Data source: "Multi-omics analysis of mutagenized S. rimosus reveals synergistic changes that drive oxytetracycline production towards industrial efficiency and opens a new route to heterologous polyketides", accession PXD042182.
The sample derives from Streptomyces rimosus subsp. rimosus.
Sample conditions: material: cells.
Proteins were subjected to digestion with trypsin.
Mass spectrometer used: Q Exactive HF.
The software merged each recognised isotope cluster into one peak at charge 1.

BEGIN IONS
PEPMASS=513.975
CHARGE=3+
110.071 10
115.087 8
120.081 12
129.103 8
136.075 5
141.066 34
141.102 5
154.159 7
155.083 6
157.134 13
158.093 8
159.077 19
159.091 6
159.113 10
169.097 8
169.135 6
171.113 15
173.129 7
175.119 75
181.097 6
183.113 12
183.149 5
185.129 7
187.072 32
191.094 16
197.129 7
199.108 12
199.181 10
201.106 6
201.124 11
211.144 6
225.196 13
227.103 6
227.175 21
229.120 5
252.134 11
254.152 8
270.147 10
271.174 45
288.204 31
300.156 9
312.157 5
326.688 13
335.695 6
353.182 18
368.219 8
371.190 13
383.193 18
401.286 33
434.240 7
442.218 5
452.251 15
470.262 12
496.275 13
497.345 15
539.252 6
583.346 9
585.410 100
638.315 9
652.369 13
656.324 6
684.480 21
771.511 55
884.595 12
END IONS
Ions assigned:
ion	m/z
y1	175.119
y2	288.204
y3	401.286
y5	585.410
y6	684.480
y7	771.511
y8	884.595
b2	187.072
b7	656.324
y1-NH3	158.093
y2-NH3	271.174
y4-NH3	497.345
b6-H2O	539.252
b7-H2O	638.315
a2	159.077
internal AL-CO	157.134
internal VA	171.113
internal TV-CO	173.129
internal PT-H2O	181.097
internal TV-H2O	183.113
internal AL	185.129
internal PT	199.108
internal LL-CO	199.181
internal TV	201.124
internal LL	227.175
internal PTA-H2O	252.134
internal PTA	270.147
internal PTATV	470.262
internal PTATVL	583.346
Best match: ADPTATVLSVALLLR
How sure: 99%
PTMs: none
Chemical formula: C69H122N18O21
Calculated monoisotopic mass: 1538.9032 Da
Backbone bonds with an ion: 8 of 14
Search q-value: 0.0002
Protein match: 3-isopropylmalate dehydrogenase (leuB, A0ABY3Z2S9)
Species: Streptomyces rimosus